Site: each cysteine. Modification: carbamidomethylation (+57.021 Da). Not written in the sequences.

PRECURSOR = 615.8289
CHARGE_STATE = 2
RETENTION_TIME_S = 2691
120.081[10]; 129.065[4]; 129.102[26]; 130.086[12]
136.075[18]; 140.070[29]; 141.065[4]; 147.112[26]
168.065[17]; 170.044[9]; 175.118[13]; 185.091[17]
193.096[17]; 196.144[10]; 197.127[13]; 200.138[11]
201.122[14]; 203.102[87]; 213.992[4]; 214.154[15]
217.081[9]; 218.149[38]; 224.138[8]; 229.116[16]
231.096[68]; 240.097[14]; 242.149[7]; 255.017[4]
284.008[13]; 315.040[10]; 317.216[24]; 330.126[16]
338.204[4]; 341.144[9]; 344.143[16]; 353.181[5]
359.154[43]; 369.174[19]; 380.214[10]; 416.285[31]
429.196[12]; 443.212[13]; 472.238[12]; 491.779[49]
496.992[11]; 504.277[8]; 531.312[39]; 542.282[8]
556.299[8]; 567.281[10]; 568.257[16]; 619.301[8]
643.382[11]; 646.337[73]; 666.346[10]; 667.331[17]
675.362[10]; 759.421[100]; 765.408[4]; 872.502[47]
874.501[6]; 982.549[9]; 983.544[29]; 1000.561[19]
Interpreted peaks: 147.11 -> y1+ +K, 218.15 -> y2+ +A, 317.22 -> y3+ +V, 416.29 -> y4+ +V, 531.31 -> y5+ +D, 646.34 -> y6+ +D, 759.42 -> y7+ +L, 380.21 -> y7++, 872.50 -> y8+ +L, 1000.56 -> y9+ +Q, 231.10 -> b2+ +TE, 359.15 -> b3+ +Q, 472.24 -> b4+ +L, 129.10 -> y1-H2O+, 130.09 -> y1-NH3+, 200.14 -> y2-H2O+, 201.12 -> y2-NH3+, 982.55 -> y9-H2O+, 983.54 -> y9-NH3+, 491.78 -> y9-H2O++, 556.30 -> y10-H2O++, 341.14 -> b3-H2O+, 203.10 -> a2+, 214.15 -> QL-CO internal, 229.12 -> LD internal, 242.15 -> QL internal, 330.13 -> DDV internal, 344.14 -> LDD internal, 429.20 -> DDVV internal, 443.21 -> LDDV internal
Call: TEQLLDDVVAK
Confidence in the match: 0.99
Mods: none; Molecular formula: C53H91N13O20; Matched intensity: 70%; Source protein: UAP56-interacting factor (FYTTD1, Q96QD9); Protein positions: 205-215; Taxon: Homo sapiens; Observed mass: 1229.643 Da

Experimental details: The sample under study is from Homo sapiens. Fragmented using HCD.